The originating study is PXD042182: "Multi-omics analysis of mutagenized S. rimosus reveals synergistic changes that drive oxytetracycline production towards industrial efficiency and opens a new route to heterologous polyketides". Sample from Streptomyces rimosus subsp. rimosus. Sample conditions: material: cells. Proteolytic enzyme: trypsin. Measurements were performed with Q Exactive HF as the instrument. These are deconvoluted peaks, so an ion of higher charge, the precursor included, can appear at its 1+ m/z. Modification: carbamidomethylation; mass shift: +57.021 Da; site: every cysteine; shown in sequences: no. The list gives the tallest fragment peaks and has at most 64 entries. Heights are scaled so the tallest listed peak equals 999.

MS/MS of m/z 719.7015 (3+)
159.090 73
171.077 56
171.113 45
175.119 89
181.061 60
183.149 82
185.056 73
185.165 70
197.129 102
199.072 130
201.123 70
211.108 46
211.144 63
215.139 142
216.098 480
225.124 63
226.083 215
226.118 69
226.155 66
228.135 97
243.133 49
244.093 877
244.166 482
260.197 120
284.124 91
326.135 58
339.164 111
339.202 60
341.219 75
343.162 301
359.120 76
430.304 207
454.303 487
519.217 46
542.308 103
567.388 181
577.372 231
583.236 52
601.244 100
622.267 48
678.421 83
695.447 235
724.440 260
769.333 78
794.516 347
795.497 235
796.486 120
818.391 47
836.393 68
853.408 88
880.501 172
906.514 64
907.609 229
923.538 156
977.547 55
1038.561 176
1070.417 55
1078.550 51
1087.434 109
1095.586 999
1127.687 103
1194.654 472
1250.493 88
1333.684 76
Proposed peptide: ELNEDPACTGYIVQLPLPK
ID confidence: 0.99
Not ruled out: none in contention
Calculated monoisotopic mass: 2156.0824 Da
Precursor mass error: +0.1 ppm
Share of listed intensity explained: 33%
Backbone bonds with an ion: 11 of 18
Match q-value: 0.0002
Measured neutral mass: 2156.083 Da
Order taken from the database: E1-L2, N3-D5, P6-A7, C8-T9, P16-L17, P18-K19
Peak labels: a(2)+ at 215.139; b(2)-H2O+ at 225.124; y(2)-H2O+ at 226.155; b(2)+ at 243.133; y(2)+ at 244.166; internal DPA at 284.124; b(3)-H2O+ at 339.164; internal QLP at 339.202; internal IVQ at 341.219; internal NED at 359.120; y(4)+ at 454.303; y(5)+ at 567.388; b(5)-H2O+ at 583.236; b(5)+ at 601.244; y(6)-NH3+ at 678.421; y(6)+ at 695.447; b(7)+ at 769.333; y(7)+ at 794.516; y(8)+ at 907.609; b(10)-NH3+ at 1070.417; b(10)+ at 1087.434; y(10)+ at 1127.687; b(11)+ at 1250.493